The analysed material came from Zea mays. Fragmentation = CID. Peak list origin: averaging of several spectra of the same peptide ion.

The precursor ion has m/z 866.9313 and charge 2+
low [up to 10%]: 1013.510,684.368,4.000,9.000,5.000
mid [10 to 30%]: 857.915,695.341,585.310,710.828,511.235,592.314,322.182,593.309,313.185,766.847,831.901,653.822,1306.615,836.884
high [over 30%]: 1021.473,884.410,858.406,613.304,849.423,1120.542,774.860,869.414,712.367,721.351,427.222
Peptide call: AIQNWVHYEGNVFR 99%
Modifications: none
Calculated monoisotopic mass: 1731.8481 Da
Intensity explained: 87%
Bonds covered: 9 of 13
Ion assignments: 1021.47 = y8, 884.41 = y7, 858.41 = precursor-NH3++, 613.30 = b5, 849.42 = b7, 1120.54 = y9, 774.86 = y12++, 712.37 = b6, 721.35 = y6, 427.22 = b4, 857.92 = precursor-H2O++, 695.34 = b6-NH3, 585.31 = a5, 710.83 = y11++, 511.24 = y8++, 592.31 = y5, 322.18 = y2, 313.19 = b3, 653.82 = y10++, 1306.62 = y10, 684.37 = a6